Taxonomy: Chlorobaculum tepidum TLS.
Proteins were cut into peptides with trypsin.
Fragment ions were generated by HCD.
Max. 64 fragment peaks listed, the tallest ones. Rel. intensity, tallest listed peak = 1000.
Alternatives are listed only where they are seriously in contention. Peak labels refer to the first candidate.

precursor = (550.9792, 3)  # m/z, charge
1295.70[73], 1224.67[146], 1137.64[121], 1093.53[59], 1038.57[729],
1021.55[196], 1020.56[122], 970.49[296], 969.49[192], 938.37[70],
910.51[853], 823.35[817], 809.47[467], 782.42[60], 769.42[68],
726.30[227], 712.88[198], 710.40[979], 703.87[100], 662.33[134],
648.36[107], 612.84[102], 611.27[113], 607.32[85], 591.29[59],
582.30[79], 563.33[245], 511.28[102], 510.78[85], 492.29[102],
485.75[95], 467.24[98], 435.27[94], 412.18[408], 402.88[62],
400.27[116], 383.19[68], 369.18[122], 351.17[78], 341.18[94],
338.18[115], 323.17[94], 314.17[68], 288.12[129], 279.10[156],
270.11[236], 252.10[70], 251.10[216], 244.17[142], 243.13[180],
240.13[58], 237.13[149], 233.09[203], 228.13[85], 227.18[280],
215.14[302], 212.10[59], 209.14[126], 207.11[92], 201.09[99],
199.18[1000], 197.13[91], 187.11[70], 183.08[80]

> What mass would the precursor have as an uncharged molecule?
Neutral mass = 3 × (m/z − 1.00728) = 1649.916 Da.

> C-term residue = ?
Residue: lysine (K).

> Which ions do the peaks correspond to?
- y2, 244.17
- y3, 400.27
- y4, 563.33
- y5, 710.40
- y6, 809.47
- y7, 910.51
- y8, 1038.57
- y9, 1137.64
- y10, 1224.67
- y10²⁺, 612.84
- y11²⁺, 648.36
- y12²⁺, 712.88
- y13²⁺, 769.42
- b2, 227.18
- y8-H2O, 1020.56
- y8-NH3, 1021.55
- y8-H2O²⁺, 510.78
- y8-NH3²⁺, 511.28
- y12-H2O²⁺, 703.87
- a2, 199.18
- int(EA-H2O), 183.08
- int(SV), 187.11
- int(EA), 201.09
- int(IE-CO), 215.14
- int(VQ), 228.13
- int(IE), 243.13
- int(EAS-H2O), 270.11
- int(EAS), 288.12
- int(IEA), 314.17
- int(FYR), 467.24

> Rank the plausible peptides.
IIEASVQTVFYRPK
Probability: 99%

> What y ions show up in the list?
y2, y3, y4, y5, y6, y7, y8, y9, y10, y11, y12 and y13.

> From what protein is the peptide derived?
Precorrin-4 C11-methyltransferase/cobalamin biosynthesis protein (cbiGF, Q8KFE2), residues 221 to 234.

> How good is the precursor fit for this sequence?
By calculation the m/z is 550.9786, which means an error of +1.0 ppm.

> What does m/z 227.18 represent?
The peak at m/z 227.18 is b2: the first 2 residues (II), charge 1+.